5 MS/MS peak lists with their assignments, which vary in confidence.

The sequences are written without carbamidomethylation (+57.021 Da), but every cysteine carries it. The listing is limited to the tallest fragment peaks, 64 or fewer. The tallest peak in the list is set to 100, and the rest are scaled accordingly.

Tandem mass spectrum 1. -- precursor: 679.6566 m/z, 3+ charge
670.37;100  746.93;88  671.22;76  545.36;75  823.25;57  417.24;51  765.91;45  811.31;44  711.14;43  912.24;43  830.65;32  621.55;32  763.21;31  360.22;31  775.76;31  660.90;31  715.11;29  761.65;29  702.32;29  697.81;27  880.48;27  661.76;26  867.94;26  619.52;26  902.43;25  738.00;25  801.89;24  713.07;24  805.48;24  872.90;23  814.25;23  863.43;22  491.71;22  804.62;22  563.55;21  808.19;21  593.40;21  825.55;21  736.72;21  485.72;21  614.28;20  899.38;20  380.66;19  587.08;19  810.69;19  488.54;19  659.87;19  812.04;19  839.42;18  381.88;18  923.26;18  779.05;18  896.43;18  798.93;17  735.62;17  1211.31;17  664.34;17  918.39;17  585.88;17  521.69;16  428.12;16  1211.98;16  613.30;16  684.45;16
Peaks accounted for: [(360.22, "y4+"), (417.24, "y5+ +G"), (545.36, "y7+ +GA"), (563.55, "y15++"), (715.11, "y18++ +ATM"), (912.24, "b9+"), (711.14, "b16++"), (746.93, "b17++ +A"), (775.76, "b18++ +G"), (839.42, "b20++ +AG"), (867.94, "b21++ +G"), (896.43, "b22++ +G"), (697.81, "b17-H3PO4++"), (738.00, "b17-H2O++"), (830.65, "b20-H2O++"), (811.31, "b19++ or y11-H2O+")]
Proposed peptides:
- ASLS[Phospho]GLATMPAGAAAAAGAGGGAR	toss-up
- AS[Phospho]LSGLATMPAGAAAAAGAGGGAR	toss-up

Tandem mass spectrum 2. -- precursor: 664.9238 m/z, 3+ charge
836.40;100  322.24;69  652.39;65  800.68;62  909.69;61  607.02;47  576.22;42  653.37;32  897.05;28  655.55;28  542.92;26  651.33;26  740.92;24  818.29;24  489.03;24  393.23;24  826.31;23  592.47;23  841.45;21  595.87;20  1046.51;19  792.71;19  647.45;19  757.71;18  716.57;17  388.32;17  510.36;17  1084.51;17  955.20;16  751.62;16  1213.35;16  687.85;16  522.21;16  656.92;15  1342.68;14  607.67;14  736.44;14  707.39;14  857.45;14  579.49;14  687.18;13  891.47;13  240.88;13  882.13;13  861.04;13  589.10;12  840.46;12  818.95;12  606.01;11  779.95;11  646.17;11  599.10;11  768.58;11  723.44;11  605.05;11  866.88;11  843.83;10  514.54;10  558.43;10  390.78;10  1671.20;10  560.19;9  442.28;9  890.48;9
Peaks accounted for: [(322.24, "y2+ +FR"), (393.23, "y3+ +A"), (522.21, "y4+ +E"), (651.33, "y5+ +E"), (390.78, "y6++ +E"), (826.31, "b7+"), (1084.51, "b9+ +EE"), (542.92, "b9++"), (1213.35, "b10+ +E"), (607.02, "b10++"), (736.44, "b12++ +EE"), (800.68, "b13++ +E"), (836.40, "b14++ +A"), (909.69, "b15++ +F"), (857.45, "b8-H3PO4+"), (558.43, "b10-H3PO4++"), (861.04, "b15-H3PO4++"), (891.47, "y15-H3PO4++ or y7-H2O+")]
Proposed peptides:
- LTAS[Phospho]DEEEEEEEEAFR	likely
- LT[Phospho]ASDEEEEEEEEAFR	long shot

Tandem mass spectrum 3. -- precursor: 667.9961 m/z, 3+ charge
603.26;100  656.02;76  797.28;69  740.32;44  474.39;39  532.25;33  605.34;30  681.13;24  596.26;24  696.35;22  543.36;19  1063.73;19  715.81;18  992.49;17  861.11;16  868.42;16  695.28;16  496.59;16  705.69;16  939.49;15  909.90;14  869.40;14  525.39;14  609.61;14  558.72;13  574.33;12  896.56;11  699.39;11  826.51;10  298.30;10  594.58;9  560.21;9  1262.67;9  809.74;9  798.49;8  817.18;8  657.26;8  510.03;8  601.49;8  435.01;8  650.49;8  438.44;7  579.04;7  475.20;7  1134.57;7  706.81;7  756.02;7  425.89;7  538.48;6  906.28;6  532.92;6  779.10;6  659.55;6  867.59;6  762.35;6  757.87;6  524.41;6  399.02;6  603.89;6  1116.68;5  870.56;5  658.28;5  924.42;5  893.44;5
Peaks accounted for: [(474.39, "y4+"), (740.32, "y6+ +VS[Phospho]"), (797.28, "y7+ +G"), (868.42, "y8+ +A"), (435.01, "y8++"), (939.49, "y9+ +A"), (695.28, "y15++"), (809.74, "y19++"), (298.30, "b3+ +LLA"), (1063.73, "b14+"), (532.25, "b14++"), (1134.57, "b15+ +A"), (603.26, "b16++ +A"), (1262.67, "b17+ +G"), (543.36, "y5-H3PO4+"), (699.39, "y7-H3PO4+"), (1116.68, "b15-H2O+"), (558.72, "b15-H2O++"), (594.58, "b16-H2O++"), (715.81, "b19-H3PO4++"), (756.02, "b19-H2O++"), (992.49, "b13+ or y10-H2O+"), (475.20, "y4+ isotope")]
Proposed peptides:
- LLASGGGGPGGPAAAAGVS[Phospho]PTTR	very likely

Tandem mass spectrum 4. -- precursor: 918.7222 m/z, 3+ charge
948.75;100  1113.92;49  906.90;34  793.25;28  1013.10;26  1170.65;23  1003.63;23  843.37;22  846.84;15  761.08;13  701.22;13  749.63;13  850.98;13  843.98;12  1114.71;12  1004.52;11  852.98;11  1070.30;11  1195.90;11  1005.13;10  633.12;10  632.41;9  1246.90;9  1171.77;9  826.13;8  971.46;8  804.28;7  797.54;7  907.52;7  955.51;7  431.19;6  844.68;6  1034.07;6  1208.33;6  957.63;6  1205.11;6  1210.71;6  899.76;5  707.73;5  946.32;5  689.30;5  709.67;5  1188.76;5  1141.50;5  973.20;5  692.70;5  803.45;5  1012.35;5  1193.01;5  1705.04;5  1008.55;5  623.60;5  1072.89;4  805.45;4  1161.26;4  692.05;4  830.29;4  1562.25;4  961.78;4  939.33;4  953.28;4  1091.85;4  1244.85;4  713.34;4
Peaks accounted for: [(946.32, "y14+"), (632.41, "y17++ +PYG"), (749.63, "y19++ +PH"), (793.25, "y20++ +S"), (843.37, "y21++ +T"), (948.75, "y23++ +PL"), (1070.30, "y25++ +DQ"), (1113.92, "y26++ +S"), (1246.90, "b28++"), (431.19, "b4-H3PO4+"), (971.46, "b9-H3PO4+"), (1141.50, "b26-H3PO4++"), (633.12, "b6-H3PO4+ or y23+++"), (701.22, "y18++ or y10-NH3+"), (1003.63, "y15+ or y24-H2O++")]
Proposed peptides:
- TM[Oxidation]S[Phospho]LSDQPLTSPHPYGGGGGGGGGGGGGSR	toss-up
- T[Phospho]M[Oxidation]SLSDQPLTSPHPYGGGGGGGGGGGGGSR	long shot
- TM[Oxidation]SLS[Phospho]DQPLTSPHPYGGGGGGGGGGGGGSR	long shot

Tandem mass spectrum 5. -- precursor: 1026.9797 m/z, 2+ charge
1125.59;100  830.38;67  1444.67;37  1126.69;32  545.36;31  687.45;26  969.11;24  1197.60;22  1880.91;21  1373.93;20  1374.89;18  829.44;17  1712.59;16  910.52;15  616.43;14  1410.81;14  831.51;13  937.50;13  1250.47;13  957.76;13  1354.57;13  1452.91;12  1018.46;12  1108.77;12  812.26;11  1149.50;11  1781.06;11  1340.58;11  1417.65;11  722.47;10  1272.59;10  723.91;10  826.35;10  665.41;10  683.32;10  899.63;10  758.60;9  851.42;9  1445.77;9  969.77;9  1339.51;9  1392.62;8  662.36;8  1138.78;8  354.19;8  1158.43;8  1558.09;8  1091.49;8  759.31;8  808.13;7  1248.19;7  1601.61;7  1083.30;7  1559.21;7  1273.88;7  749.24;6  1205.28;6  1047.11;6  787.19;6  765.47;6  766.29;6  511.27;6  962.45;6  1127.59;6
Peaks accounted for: [(545.36, "y7+"), (616.43, "y8+ +A"), (687.45, "y9+ +A"), (758.60, "y10+ +A"), (829.44, "y11+ +A"), (957.76, "y13+ +GA"), (1125.59, "y15+ +PA"), (1272.59, "y16+ +M[Oxidation]"), (1373.93, "y17+ +T"), (1444.67, "y18+ +A"), (1558.09, "y19+ +L"), (808.13, "y20++ +G"), (851.42, "y21++ +S"), (511.27, "b6-H3PO4+"), (662.36, "b7-H2O+"), (683.32, "b8-H3PO4+"), (830.38, "b9-H3PO4+"), (910.52, "b9-H2O+"), (1197.60, "b14-H3PO4+"), (1410.81, "b17-H3PO4+"), (1781.06, "b23-H3PO4+"), (831.51, "b9-H3PO4+ isotope"), (1126.69, "y15+ isotope"), (1374.89, "y17+ isotope"), (1445.77, "y18+ isotope"), (1559.21, "y19+ isotope")]
Proposed peptides:
- AS[Phospho]LSGLATM[Oxidation]PAGAAAAAGAGGGAR	very likely
- ASLS[Phospho]GLATM[Oxidation]PAGAAAAAGAGGGAR	long shot

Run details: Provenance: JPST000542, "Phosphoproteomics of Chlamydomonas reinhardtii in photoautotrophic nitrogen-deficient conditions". The enzyme used for digestion was trypsin. The experiment used LTQ Orbitrap as its mass spectrometer. Fragment m/z values are accurate only to about 0.5.